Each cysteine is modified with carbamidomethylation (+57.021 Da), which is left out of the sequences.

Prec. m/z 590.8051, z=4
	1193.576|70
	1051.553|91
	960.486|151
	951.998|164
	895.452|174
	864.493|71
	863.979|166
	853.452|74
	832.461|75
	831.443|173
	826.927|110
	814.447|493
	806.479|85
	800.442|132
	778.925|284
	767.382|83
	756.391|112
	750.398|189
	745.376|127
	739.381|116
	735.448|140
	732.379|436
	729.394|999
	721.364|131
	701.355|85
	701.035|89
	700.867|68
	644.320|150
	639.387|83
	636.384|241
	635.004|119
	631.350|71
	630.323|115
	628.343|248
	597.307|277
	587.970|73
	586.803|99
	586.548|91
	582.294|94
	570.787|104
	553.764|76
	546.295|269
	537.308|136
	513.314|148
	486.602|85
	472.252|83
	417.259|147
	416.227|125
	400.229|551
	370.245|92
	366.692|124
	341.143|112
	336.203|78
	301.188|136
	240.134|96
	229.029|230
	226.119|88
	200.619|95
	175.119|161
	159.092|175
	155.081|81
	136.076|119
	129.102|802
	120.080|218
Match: KAGGTGPGEEKQFLEVWEKNR
ID confidence: 90%
PTMs: none; Molecular formula: C104H162N30O33; Calculated monoisotopic mass: 2359.1921 Da; Matched intensity: 33%; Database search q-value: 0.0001; Protein match: Acylamino-acid-releasing enzyme (APEH, P13798); Residues: 108-128; Species: Homo sapiens
Marked peaks:
	1193.576|70 <unknown>
	1051.553|91 <unknown>
	960.486|151 <y7>
	951.998|164 <unknown>
	895.452|174 <unknown>
	864.493|71 <unknown>
	863.979|166 <unknown>
	853.452|74 <unknown>
	832.461|75 <unknown>
	831.443|173 <y6>
	826.927|110 <unknown>
	814.447|493 <unknown>
	806.479|85 <unknown>
	800.442|132 <unknown>
	778.925|284 <unknown>
	767.382|83 <unknown>
	756.391|112 <unknown>
	750.398|189 <unknown>
	745.376|127 <unknown>
	739.381|116 <unknown>
	735.448|140 <unknown>
	732.379|436 <y5>
	729.394|999 <unknown>
	721.364|131 <unknown>
	701.355|85 <unknown>
	701.035|89 <unknown>
	700.867|68 <b14 2+>
	644.320|150 <b13 2+>
	639.387|83 <unknown>
	636.384|241 <unknown>
	635.004|119 <unknown>
	631.350|71 <unknown>
	630.323|115 <y15 3+>
	628.343|248 <unknown>
	597.307|277 <unknown>
	587.970|73 <unknown>
	586.803|99 <prec-NH3 4+ isotope>
	586.548|91 <prec-NH3 4+>
	582.294|94 <unknown>
	570.787|104 <b12 2+>
	553.764|76 <unknown>
	546.295|269 <y4>
	537.308|136 <unknown>
	513.314|148 <unknown>
	486.602|85 <unknown>
	472.252|83 <b6>
	417.259|147 <y3>
	416.227|125 <y6 2+>
	400.229|551 <y3-NH3>
	370.245|92 <unknown>
	366.692|124 <y5 2+>
	341.143|112 <internal GPGE>
	336.203|78 <unknown>
	301.188|136 <unknown>
	240.134|96 <b3-NH3>
	229.029|230 <unknown>
	226.119|88 <unknown>
	200.619|95 <y3-NH3 2+>
	175.119|161 <y1>
	159.092|175 <imm(W)>
	155.081|81 <unknown>
	136.076|119 <unknown>
	129.102|802 <unknown>
	120.080|218 <b3-H2O 2+>
Probably co-isolated: KQLPTAAPDKTEVTGDHIPTPQDLPQR [z=5] - b3 370.25, y4 513.31, y5 628.34, y7 853.45, y9 1051.55

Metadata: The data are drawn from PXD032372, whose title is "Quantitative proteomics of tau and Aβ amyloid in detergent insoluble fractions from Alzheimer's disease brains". Origin (species): Homo sapiens. Conditions of this sample: material: frontal cortex; clinical group: Alzheimer's disease. Proteins were subjected to digestion with Lys-N. Run on Orbitrap Eclipse, fragmented with HCD.